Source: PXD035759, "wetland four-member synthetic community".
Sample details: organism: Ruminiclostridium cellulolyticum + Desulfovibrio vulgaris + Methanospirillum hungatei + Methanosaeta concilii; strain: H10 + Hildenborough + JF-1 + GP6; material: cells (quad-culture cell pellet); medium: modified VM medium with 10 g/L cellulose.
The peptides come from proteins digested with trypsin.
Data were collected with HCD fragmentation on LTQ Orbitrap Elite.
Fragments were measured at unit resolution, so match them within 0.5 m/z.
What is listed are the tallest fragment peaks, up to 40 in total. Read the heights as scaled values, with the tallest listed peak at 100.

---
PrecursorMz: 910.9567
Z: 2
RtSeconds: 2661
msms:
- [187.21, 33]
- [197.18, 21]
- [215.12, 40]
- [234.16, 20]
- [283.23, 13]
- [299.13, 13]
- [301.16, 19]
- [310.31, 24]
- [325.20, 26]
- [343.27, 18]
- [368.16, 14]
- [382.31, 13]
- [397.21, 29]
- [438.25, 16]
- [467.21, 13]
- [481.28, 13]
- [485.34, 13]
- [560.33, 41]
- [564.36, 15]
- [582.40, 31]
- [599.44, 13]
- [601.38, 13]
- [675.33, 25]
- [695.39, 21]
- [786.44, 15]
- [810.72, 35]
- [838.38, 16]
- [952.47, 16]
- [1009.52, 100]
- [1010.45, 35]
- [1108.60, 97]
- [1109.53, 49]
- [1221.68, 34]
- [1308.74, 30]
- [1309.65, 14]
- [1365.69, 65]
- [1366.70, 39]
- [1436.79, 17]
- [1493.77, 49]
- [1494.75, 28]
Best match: LTIGAGSIVGNYDYYSK - 0.99
Chemical formula: C83H125N19O27; Calculated mass: 1819.8992 Da; Share of listed intensity explained: 79%; Backbone bonds with an ion: 14 of 16; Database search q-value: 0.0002; From protein: Ig domain protein group 2 domain protein (Ccel_2358, B8I5F6); Location: 45-61; Organism: Ruminiclostridium cellulolyticum; Neutral mass: 1819.899 Da
Assigned peaks:
mz,ion
234.16,y(2)
397.21,y(3)
560.33,y(4)
675.33,y(5)
838.38,y(6)
952.47,y(7)
1009.52,y(8)
1108.60,y(9)
1221.68,y(10)
1308.74,y(11)
1365.69,y(12)
1436.79,y(13)
1493.77,y(14)
215.12,b(2)
197.18,b(2)-H2O
310.31,b(3)-H2O
438.25,b(5)-H2O
582.40,b(7)-H2O
695.39,b(8)-H2O
187.21,a(2)
485.34,a(6)
1010.45,y(8) M+1
1109.53,y(9) M+1
1309.65,y(11) M+1
1366.70,y(12) M+1
1494.75,y(14) M+1